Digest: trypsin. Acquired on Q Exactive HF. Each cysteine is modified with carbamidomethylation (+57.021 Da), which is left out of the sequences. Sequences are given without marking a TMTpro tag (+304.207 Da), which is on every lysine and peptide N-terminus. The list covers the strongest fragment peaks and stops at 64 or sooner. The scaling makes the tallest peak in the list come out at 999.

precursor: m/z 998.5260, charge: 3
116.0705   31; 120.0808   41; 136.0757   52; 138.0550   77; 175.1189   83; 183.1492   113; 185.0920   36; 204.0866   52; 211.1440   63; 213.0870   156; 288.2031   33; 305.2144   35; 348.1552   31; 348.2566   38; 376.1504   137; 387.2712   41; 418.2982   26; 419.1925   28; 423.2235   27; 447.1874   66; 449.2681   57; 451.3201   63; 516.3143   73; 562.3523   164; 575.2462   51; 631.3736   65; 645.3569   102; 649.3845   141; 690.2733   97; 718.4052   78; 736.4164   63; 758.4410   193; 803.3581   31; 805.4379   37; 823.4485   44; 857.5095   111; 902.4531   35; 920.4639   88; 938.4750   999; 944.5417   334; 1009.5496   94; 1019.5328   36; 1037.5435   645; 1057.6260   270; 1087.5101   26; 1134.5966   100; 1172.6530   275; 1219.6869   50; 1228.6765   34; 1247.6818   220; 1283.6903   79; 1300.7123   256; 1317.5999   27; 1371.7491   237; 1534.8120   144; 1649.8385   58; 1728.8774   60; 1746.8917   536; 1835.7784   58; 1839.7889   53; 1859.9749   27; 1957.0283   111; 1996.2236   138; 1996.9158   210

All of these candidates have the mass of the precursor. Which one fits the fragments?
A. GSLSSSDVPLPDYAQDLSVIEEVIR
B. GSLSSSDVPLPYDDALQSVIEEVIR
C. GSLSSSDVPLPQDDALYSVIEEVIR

A

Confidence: confident, 99%
Fragment ions: imm(Y) at 136.0757, y1 at 175.1189, PL-CO internal at 183.1492, PD-CO internal at 185.0920, PL internal at 211.1440, PD internal at 213.0870, y2 at 288.2031, tag ion at 305.2144, PDY internal at 376.1504, y3 at 387.2712, PLPD internal at 423.2235, PDYA internal at 447.1874, b2 at 449.2681, y4 at 516.3143, b3 at 562.3523, PDYAQ internal at 575.2462, b4-H2O at 631.3736, y5 at 645.3569, b4 at 649.3845, PDYAQD internal at 690.2733, b5-H2O at 718.4052, b5 at 736.4164, y6 at 758.4410, b6-H2O at 805.4379, b6 at 823.4485, y7 at 857.5095, b7-H2O at 920.4639, b7 at 938.4750, y8 at 944.5417, a8 at 1009.5496, b8-H2O at 1019.5328, b8 at 1037.5435, y9 at 1057.6260, b9 at 1134.5966, y10 at 1172.6530, a10 at 1219.6869, b10 at 1247.6818, y11-NH3 at 1283.6903, y11 at 1300.7123, y12 at 1371.7491, y13 at 1534.8120, y14 at 1649.8385, y15-H2O at 1728.8774, y15 at 1746.8917, y16 at 1859.9749, y17 at 1957.0283